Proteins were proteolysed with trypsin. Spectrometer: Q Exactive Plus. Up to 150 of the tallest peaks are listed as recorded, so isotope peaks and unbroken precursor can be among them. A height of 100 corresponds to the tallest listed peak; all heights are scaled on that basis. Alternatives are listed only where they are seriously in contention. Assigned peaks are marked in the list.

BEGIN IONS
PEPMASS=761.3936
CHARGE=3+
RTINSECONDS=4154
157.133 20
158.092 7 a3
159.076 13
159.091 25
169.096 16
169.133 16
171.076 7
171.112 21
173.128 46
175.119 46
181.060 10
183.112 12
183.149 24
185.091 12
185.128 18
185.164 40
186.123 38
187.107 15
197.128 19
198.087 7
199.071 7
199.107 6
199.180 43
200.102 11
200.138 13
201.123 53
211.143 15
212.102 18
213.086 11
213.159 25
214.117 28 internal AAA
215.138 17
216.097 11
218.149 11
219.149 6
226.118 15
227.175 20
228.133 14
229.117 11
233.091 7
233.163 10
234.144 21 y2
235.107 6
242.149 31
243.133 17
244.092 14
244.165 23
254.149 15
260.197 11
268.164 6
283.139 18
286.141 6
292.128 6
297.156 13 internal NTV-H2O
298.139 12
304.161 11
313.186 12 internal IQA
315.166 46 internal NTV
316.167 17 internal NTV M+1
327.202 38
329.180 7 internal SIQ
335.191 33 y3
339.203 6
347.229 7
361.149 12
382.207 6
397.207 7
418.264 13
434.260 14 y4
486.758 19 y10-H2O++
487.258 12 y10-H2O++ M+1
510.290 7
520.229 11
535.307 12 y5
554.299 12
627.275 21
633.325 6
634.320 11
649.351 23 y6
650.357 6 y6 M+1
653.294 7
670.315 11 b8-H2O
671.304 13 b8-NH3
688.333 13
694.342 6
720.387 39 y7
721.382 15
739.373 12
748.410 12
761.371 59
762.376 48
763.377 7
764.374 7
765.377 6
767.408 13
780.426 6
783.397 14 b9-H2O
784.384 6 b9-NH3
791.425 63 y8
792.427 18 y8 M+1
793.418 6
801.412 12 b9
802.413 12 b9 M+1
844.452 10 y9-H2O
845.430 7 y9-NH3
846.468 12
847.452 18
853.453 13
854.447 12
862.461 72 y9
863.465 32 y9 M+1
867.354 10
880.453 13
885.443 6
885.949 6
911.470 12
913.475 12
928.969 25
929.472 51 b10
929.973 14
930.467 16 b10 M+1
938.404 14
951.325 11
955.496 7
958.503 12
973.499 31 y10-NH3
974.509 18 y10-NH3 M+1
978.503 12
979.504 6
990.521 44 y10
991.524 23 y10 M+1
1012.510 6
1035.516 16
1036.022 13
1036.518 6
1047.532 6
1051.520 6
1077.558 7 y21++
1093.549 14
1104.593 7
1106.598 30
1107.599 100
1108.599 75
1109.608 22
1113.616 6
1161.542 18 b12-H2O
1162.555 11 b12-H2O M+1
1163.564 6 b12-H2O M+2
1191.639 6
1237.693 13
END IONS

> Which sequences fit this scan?
AGGNSTSLLQYSIQAAANTVTSK - confident

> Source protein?
26S proteasome non-ATPase regulatory subunit 1/RPN2 N-terminal domain-containing protein (PTTT1_LOCUS51510, A0A8J9X779), residues 194 to 216.